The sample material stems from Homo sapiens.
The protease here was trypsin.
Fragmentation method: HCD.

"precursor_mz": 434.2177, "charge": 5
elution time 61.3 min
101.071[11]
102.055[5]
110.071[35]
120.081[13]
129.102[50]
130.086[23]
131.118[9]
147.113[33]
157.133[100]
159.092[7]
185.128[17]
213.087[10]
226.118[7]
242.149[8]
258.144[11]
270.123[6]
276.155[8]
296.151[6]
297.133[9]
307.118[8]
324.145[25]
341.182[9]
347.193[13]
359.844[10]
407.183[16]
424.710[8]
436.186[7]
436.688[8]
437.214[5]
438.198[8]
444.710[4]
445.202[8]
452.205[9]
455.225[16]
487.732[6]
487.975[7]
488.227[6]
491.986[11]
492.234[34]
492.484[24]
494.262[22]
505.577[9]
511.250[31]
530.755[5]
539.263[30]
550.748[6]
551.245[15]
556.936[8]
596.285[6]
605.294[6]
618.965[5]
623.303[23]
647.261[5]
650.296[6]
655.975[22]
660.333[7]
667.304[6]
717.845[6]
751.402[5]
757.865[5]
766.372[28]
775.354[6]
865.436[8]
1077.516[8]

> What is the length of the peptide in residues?
18 amino acid residues.

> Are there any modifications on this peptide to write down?
No, nothing to report.

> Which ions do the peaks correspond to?
147.113 → y1+
276.155 → y2+
347.193 → y3+
494.262 → y4+
623.303 → y5+
751.402 → y6+
865.436 → y7+
1077.516 → y9+
539.263 → y9++
359.844 → y9+++
596.285 → y10++
660.333 → y11++
717.845 → y12++
766.372 → y13++
511.250 → y13+++
556.936 → y14+++
618.965 → y15+++
185.128 → b2+
424.710 → b7++
129.102 → y1-H2O+
130.086 → y1-NH3+
258.144 → y2-H2O+
605.294 → y5-H2O+
530.755 → y9-NH3++
757.865 → y13-NH3++
157.133 → a2+
213.087 → int. PD
242.149 → int. LQ
296.151 → int. WH-CO
324.145 → int. WH
341.182 → int. PDK
452.205 → int. QWH
455.225 → int. PDKN
667.304 → int. PDKNPD
101.071 → Q immonium
102.055 → E immonium
110.071 → H immonium
120.081 → F immonium
159.092 → W immonium

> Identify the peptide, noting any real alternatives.
ALQWHPDKNPDNKEFAEK 99%

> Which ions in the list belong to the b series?
b2 and b7.

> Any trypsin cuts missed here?
missed=2; after K8 and K13.

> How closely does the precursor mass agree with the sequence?
m/z (calc) = 434.2172; error = +1.2 ppm.